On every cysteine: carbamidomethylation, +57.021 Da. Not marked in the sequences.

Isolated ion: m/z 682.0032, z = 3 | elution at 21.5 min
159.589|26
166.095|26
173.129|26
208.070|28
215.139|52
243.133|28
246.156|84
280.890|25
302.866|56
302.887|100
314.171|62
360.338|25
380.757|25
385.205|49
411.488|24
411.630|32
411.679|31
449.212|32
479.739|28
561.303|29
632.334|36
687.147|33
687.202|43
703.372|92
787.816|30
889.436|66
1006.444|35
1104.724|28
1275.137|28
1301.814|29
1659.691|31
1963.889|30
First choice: LEAAVAQSEQQGEAALSDAR (prob. 0.90)
Chemical formula: C83H138N26O34 | Error: +0.4 ppm | Matched intensity: 39% | Stretches of unproven order: L1-E2, V5-Q11, G12-E13, L16-D18, A19-R20
Peak annotations:
* 246.156 = y2 +AR
* 561.303 = y5 +LSD
* 632.334 = y6 +A
* 703.372 = y7 +A
* 889.436 = y9 +GE
* 243.133 = b2 +LE
* 314.171 = b3 +A
* 385.205 = b4 +A
* 215.139 = a2

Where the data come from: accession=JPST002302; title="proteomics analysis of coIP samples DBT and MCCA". This sample is of Mus musculus origin. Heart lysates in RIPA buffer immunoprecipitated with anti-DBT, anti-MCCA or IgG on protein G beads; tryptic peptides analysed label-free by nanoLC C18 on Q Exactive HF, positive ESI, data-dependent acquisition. Conditions of this sample: genotype: wild type; treatment: IgG control pull-down. The digest was prepared with trypsin. Fragmentation was done with HCD.